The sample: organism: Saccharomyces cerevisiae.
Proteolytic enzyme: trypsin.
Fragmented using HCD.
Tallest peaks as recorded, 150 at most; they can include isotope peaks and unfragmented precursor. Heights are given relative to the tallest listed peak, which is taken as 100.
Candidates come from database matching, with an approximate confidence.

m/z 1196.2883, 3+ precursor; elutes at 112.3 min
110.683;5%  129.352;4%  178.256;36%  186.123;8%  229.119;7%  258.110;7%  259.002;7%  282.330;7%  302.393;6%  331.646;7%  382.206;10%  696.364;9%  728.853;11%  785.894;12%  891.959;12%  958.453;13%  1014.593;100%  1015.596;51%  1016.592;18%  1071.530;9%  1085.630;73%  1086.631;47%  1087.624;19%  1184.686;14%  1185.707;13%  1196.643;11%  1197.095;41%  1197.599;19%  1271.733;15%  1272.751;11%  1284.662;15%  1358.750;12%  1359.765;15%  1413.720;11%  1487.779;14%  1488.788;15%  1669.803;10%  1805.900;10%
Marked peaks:
ion	m/z
y9	1014.593
y10	1085.630
y11	1184.686
y12	1271.733
y13	1358.750
y14	1487.779
b12	1284.662
b13	1413.720
b15	1669.803
a2	186.123
internal-DI	229.119
internal-EQ	258.110
internal-PGIN	382.206
y9 M+1	1015.596
y9 M+2	1016.592
y10 M+1	1086.631
y13 M+1	1359.765
y14 M+1	1488.788
Putative IDs:
* NVPGINSLNFDIEQQIMSVESSVAPSTIINTLR - 0.90
Elemental formula: C155H256N42O53S | Calculated mass: 3585.8349 Da | Error: +2.3 ppm | Explained intensity: 63% | Bond coverage: 9 of 32 | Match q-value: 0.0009 | Observed mass: 3585.843 Da